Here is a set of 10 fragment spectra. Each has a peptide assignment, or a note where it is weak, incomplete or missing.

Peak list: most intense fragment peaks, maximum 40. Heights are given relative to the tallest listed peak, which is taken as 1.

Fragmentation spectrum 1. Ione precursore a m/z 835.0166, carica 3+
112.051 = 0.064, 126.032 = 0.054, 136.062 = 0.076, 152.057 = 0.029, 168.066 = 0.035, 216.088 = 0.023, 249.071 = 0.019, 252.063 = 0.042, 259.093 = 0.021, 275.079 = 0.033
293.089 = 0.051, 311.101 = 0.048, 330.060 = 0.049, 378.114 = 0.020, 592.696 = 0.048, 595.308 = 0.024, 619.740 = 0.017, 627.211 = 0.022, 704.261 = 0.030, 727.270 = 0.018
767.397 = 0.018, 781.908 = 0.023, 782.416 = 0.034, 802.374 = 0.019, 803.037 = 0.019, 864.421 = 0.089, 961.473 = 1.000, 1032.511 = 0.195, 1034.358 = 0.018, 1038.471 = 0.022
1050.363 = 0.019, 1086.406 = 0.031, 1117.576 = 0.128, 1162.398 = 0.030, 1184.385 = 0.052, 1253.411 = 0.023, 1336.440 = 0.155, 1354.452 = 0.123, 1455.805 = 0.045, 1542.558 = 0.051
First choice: RASGNDS[Phospho]DDEGSTVAPPSNDIYR (0.35); alternatively RAS[Phospho]GNDSDDEGSTVAPPSNDIYR (0.25)
The site of the modification is ambiguous.
Peak assignments, assuming the first: 592.696: b11^2+, 627.211: b12-18^2+, 727.270: b14-18^2+, 864.421: y7, 961.473: y8, 1032.511: y9, 1086.406: b11-98, 1184.385: b11, 1253.411: b12-18, 1354.452: b13-18, 1542.558: b15

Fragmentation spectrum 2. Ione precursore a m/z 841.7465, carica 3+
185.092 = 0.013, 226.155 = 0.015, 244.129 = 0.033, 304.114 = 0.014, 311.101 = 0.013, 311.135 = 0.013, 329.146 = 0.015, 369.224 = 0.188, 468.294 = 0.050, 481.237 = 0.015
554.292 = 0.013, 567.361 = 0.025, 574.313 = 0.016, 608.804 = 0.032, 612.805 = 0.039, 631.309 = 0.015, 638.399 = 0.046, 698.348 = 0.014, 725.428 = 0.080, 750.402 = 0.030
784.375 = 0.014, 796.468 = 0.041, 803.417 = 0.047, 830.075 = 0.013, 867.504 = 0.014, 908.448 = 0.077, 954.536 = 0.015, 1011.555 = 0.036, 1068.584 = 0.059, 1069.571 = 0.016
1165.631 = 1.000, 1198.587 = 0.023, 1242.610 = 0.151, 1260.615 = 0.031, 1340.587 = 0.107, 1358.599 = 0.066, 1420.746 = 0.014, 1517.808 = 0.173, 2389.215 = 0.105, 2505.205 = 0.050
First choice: SPGSPKPSTS[Phospho]PPGTPGGSAASAVVPPR (0.60); alternatively SPGSPKPS[Phospho]TSPPGTPGGSAASAVVPPR (0.25); alternatively SPGSPKPST[Phospho]SPPGTPGGSAASAVVPPR (0.10)
The site of the modification is ambiguous.
Peak assignments, assuming the first: 185.092: b2, 226.155: int PK, 311.135: b4-18, 329.146: b4, 369.224: y3, 468.294: y4, 554.292: b6, 567.361: y5, 574.313: y13-18^2+, 638.399: y6, 725.428: y7, 750.402: y17-18^2+, 796.468: y8, 867.504: y9, 908.448: b10-98, 954.536: y10, 1011.555: y11, 1068.584: y12, 1165.631: y13, 1260.615: b14-98, 1340.587: b14-18, 1358.599: b14, 1420.746: y16, 1517.808: y17

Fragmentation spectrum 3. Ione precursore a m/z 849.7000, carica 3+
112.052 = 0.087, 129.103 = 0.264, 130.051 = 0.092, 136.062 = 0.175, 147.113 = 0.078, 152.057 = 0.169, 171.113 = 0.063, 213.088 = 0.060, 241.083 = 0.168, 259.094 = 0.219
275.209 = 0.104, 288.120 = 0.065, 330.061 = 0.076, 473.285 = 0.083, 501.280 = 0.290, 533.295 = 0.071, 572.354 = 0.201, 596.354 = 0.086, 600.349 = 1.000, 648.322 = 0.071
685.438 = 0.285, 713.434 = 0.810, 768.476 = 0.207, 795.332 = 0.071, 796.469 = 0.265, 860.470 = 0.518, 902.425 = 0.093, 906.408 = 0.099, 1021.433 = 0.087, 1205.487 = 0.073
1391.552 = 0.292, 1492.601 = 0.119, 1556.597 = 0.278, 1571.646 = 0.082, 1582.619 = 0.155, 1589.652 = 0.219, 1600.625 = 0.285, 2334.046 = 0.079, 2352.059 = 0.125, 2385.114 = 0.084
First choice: RSTGVVIM[Oxidation]PTGES[Phospho]DDEEDEEKK (0.95)
Peak assignments: 129.103: y1-18, 147.113: y1, 241.083: int EE-18, 259.094: int EE, 275.209: y2, 288.120: int TGE, 473.285: a5, 501.280: b5, 533.295: y4, 572.354: a6, 600.349: b6, 648.322: y5, 685.438: a7, 713.434: b7, 795.332: y14-98^2+, 796.469: b8-64, 860.470: b8, 906.408: y7, 1021.433: y8, 1205.487: y10-98, 1391.552: y12-98, 1492.601: y13-98, 1589.652: y14-98

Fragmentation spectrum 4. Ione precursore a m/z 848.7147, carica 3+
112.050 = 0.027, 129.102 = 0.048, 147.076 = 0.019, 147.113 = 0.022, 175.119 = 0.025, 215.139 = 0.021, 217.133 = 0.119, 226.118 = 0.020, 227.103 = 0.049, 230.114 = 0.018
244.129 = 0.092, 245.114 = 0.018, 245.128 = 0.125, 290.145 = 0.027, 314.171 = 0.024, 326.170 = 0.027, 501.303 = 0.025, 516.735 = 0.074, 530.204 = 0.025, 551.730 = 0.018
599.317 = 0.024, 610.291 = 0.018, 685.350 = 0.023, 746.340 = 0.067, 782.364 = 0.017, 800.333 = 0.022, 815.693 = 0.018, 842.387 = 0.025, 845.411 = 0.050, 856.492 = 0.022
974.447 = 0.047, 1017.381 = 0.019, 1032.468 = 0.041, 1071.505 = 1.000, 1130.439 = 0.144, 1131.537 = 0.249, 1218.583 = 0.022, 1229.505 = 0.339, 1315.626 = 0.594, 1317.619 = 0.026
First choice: KKES[Phospho]FDEDAVPFPEVNNLDDR (0.99)
Peak assignments: 129.102: b2^2+, 175.119: y1, 217.133: int PF-28, 227.103: int PE, 245.128: int PF, 290.145: y2, 326.170: int PEV, 516.735: b9-98^2+, 530.204: b8^2+, 746.340: y6, 845.411: y7, 974.447: y8, 1032.468: b9-98, 1071.505: y9, 1130.439: b9, 1131.537: b10-98, 1218.583: y10, 1229.505: b10, 1315.626: y11

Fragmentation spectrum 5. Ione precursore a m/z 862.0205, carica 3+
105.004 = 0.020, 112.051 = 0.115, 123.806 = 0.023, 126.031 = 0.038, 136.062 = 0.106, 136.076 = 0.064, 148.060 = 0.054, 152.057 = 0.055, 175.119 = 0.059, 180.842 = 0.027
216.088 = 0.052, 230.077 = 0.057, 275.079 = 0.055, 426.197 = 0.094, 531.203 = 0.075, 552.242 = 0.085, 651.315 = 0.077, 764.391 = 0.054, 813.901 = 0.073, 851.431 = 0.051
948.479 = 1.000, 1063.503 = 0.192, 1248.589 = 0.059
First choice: AAS[Phospho]MGMGSGQTGGYNADPSLVDFDR (0.50); alternatively AASMGMGS[Phospho]GQTGGYNADPSLVDFDR (0.20); alternatively AASMGMGSGQT[Phospho]GGYNADPSLVDFDR (0.15)
The site of the modification is ambiguous.
Peak assignments, assuming the first: 136.076: immonium Y, 175.119: y1, 531.203: b6-98, 552.242: y4, 651.315: y5, 764.391: y6, 851.431: y7, 948.479: y8, 1063.503: y9, 1248.589: y11

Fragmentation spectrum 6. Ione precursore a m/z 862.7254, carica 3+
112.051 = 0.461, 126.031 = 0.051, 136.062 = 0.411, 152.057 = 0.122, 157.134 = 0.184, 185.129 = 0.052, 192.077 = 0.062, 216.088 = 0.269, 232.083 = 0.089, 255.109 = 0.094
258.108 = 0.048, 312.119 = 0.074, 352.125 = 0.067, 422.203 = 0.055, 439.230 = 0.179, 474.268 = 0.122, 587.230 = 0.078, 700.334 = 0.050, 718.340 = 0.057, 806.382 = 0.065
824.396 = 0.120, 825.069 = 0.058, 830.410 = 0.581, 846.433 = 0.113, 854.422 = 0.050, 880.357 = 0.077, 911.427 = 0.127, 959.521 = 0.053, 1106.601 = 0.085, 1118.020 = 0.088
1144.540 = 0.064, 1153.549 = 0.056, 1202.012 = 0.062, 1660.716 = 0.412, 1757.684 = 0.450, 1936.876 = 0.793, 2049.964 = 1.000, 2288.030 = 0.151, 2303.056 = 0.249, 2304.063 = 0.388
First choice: AIS[Phospho]GQLDNDDEELFLKEDAQQK (0.99)
Peak assignments: 157.134: a2, 185.129: b2, 352.125: b3, 439.230: b5-98, 474.268: y4, 700.334: y6-18, 718.340: y6, 846.433: y7, 854.422: y14^2+, 911.427: y15^2+, 959.521: y8, 1106.601: y9, 1118.020: y19^2+, 1936.876: y16, 2049.964: y17, 2304.063: y20-98

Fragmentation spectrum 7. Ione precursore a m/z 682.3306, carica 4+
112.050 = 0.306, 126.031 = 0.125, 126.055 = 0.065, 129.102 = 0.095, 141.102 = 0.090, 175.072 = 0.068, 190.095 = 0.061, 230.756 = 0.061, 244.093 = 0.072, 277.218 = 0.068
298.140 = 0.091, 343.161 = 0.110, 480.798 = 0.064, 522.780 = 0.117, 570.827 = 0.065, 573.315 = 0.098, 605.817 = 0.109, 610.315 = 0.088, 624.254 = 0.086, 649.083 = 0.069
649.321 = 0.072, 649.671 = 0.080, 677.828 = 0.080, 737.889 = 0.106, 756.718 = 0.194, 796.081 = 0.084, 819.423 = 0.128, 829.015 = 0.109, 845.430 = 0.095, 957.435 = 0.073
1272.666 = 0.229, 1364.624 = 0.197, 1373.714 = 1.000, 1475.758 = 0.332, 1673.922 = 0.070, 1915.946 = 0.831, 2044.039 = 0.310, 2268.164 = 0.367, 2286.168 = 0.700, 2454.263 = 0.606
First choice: SSS[Phospho]VEIKPENTTTEVTRPQSAQTR (0.75); alternatively S[Phospho]SSVEIKPENTTTEVTRPQSAQTR (0.10); alternatively SS[Phospho]SVEIKPENTTTEVTRPQSAQTR (0.05)
The site of the modification is ambiguous.
Peak assignments, assuming the first: 175.072: b2, 244.093: b3-98, 343.161: b4-98, 522.780: y9^2+, 677.828: p-18^4+, 737.889: y13^2+, 845.430: y15^2+, 1272.666: y11, 1373.714: y12, 1915.946: y17, 2044.039: y18, 2268.164: y20-18, 2286.168: y20, 2454.263: y22-98

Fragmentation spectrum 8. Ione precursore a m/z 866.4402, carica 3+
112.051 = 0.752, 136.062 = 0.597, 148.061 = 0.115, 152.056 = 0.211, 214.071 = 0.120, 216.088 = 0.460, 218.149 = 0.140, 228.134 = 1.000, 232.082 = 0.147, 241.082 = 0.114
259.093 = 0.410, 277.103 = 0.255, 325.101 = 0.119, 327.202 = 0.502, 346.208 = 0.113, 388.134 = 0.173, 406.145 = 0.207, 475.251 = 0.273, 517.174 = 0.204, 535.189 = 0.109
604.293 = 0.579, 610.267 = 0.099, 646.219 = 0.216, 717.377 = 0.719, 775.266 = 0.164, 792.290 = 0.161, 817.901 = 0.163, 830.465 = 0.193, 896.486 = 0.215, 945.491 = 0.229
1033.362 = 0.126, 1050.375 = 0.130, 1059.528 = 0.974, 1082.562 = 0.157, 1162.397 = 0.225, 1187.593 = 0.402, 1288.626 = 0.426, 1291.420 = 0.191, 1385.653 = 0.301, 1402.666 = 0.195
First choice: INVLENNVGELNTQNDILEEQAK (0.99)
Peak assignments: 218.149: y2, 228.134: b2, 241.082: int EE-18, 259.093: int EE, 327.202: b3, 346.208: y3, 475.251: y4, 604.293: y5, 717.377: y6, 830.465: y7, 896.486: b8, 945.491: y8, 1059.528: y9, 1082.562: b10, 1187.593: y10, 1288.626: y11, 1385.653: y12-17, 1402.666: y12

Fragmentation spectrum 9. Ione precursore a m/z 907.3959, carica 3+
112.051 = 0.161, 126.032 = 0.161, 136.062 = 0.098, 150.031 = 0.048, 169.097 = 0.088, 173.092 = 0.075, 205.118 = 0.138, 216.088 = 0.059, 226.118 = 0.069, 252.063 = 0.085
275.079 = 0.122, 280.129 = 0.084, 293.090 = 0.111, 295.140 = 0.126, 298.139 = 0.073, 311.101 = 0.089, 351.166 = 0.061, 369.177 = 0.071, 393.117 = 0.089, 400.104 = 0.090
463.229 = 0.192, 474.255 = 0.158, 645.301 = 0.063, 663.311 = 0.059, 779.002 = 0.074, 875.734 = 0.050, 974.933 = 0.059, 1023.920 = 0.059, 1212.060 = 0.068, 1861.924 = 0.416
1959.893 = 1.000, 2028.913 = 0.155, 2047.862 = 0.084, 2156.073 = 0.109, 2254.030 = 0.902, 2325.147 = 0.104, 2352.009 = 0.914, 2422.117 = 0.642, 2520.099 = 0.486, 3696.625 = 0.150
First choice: EAPAPQS[Phospho]PPPS[Phospho]PEKEASKEEPATSV (0.50); alternatively EAPAPQS[Phospho]PPPSPEKEAS[Phospho]KEEPATSV (0.30); alternatively EAPAPQSPPPS[Phospho]PEKEAS[Phospho]KEEPATSV (0.05)
The site of the modification is ambiguous.
Peak assignments, assuming the first: 169.097: int AP, 173.092: a2, 205.118: y2, 226.118: int PQ, 280.129: b3-18, 298.139: b3, 351.166: b4-18, 369.177: b4, 393.117: int PQS[Phospho], 474.255: y5, 663.311: b7-98, 1861.924: y18-98, 1959.893: y18, 2028.913: y19-98, 2254.030: y21-98, 2352.009: y21, 2422.117: y23-98, 2520.099: y23

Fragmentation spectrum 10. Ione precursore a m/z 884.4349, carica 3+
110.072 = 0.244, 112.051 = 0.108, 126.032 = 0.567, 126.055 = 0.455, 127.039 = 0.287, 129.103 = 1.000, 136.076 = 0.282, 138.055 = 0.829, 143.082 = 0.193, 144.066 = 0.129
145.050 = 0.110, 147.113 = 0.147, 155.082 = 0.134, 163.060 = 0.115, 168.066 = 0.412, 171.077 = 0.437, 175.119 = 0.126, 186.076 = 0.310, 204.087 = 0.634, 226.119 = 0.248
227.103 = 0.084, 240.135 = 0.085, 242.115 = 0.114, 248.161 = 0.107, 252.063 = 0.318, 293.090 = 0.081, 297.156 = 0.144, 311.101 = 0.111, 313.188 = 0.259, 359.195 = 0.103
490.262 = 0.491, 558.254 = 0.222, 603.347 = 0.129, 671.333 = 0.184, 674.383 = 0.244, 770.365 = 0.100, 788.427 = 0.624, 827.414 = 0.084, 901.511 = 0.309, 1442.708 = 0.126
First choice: ADKNEIKPSKS[Phospho]DEDLINAINQTK (0.65); alternatively ADKNEIKPS[Phospho]KSDEDLINAINQTK (0.35)
The site of the modification is ambiguous.
Peak assignments, assuming the first: 129.103: y1-18, 147.113: y1, 248.161: y2, 297.156: b3-18, 313.188: int KPS, 359.195: y3-17, 490.262: y4, 558.254: b5, 603.347: y5, 671.333: b6, 674.383: y6, 770.365: b14-98^2+, 788.427: y7, 901.511: y8, 1442.708: y13-98

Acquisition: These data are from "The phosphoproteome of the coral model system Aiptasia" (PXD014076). Organism: Exaiptasia diaphana. Enzyme used for proteolysis: trypsin. Multiply charged fragments may be listed at their singly charged m/z, since the data were charge-deconvoluted.